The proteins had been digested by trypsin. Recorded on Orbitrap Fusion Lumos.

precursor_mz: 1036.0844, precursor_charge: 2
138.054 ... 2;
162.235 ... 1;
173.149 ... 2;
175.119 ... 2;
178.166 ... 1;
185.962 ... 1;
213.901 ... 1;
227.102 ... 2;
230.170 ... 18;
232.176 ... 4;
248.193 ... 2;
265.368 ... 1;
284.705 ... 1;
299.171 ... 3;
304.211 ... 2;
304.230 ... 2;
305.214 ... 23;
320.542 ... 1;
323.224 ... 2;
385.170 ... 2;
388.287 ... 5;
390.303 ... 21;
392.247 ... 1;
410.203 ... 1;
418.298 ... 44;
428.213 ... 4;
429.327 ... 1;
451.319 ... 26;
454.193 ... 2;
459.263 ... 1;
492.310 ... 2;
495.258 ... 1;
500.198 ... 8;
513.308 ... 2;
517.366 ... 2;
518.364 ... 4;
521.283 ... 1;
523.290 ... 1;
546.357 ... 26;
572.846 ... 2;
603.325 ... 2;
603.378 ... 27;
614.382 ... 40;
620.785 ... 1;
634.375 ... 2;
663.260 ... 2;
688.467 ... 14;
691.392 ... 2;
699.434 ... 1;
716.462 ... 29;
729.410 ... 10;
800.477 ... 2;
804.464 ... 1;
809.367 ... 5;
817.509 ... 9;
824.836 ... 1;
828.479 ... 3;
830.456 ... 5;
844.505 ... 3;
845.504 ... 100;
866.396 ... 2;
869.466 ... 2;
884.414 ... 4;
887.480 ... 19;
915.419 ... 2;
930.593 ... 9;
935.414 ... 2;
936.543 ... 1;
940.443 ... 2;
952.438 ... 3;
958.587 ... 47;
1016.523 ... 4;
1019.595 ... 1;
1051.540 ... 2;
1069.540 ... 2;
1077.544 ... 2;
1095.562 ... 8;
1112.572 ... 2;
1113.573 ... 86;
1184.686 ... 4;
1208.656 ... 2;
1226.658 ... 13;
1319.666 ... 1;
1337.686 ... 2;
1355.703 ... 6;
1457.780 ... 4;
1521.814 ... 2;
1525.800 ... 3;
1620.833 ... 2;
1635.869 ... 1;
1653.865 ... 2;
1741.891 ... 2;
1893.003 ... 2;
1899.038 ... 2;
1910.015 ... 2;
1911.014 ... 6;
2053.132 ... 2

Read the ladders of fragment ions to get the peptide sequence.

From precursor m/z 1036.0844 and charge 2+, the neutral mass comes to 2070.154 Da.

y ladder from the C-terminus, baseline water + proton = 19.018:
y1 451.319: +432.301 = K(+304.21)
y2 614.382: +163.063 = Y
y3 729.410: +115.028 = D
y4 830.456: +101.046 = T
y5 887.480: +57.024 = G
y6 1016.523: +129.043 = E
y7 1113.573: +97.050 = P
y8 1226.658: +113.085 = L/I
y9 1355.703: +129.045 = E
y11 1525.800: +170.097 = a mass that would fit A + V, or G + L/I
y12 1653.865: +128.065 = Q
From the final y ion to the full peptide (MH+): 417.30 = L/I with the terminal +304.21

b series, read from the N-terminus, starting from a proton (1.007):
b1 418.298: +417.291 = L/I with the terminal +304.21
b2 546.357: +128.059 = Q
b3 603.378: +57.021 = G
b4 716.462: +113.084 = L/I
b5 845.504: +129.042 = E
b6 958.587: +113.083 = L/I
b8 1184.686: +226.099 = a mass that would fit E + P
b(n) 1457.780: +273.094 = a mass that would fit S + W
b(n) 1620.833: +163.053 = Y
Last b ion to whole peptide (MH+, less water): 432.32 = K(+304.21)

Peptide matched to the spectrum: (+304.21)-LQGIEIPEGTDYK(+304.21), computed mass 2070.149 Da. The steps do not tell L from I, so the letters chosen there are not shown by the ladders.

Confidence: secure
Peak identities: 227.10 [internal PE] | 299.17 [internal QGI] | 305.21 [tag ion] | 385.17 [internal PEGT] | 390.30 [a1] | 418.30 [b1] | 428.21 [internal QGIE] | 451.32 [y1] | 500.20 [internal PEGTD] | 518.36 [a2] | 546.36 [b2] | 603.38 [b3] | 614.38 [y2] | 663.26 [internal PEGTDY] | 688.47 [a4] | 699.43 [b4-NH3] | 716.46 [b4] | 729.41 [y3] | 817.51 [a5] | 828.48 [b5-NH3] | 830.46 [y4] | 845.50 [b5] | 869.47 [y5-H2O] | 887.48 [y5] | 930.59 [a6] | 958.59 [b6] | 1016.52 [y6] | 1095.56 [y7-H2O] | 1113.57 [y7] | 1184.69 [b8] | 1208.66 [y8-H2O] | 1226.66 [y8] | 1337.69 [y9-H2O] | 1355.70 [y9] | 1457.78 [b11] | 1525.80 [y11] | 1620.83 [b12] | 1653.87 [y12]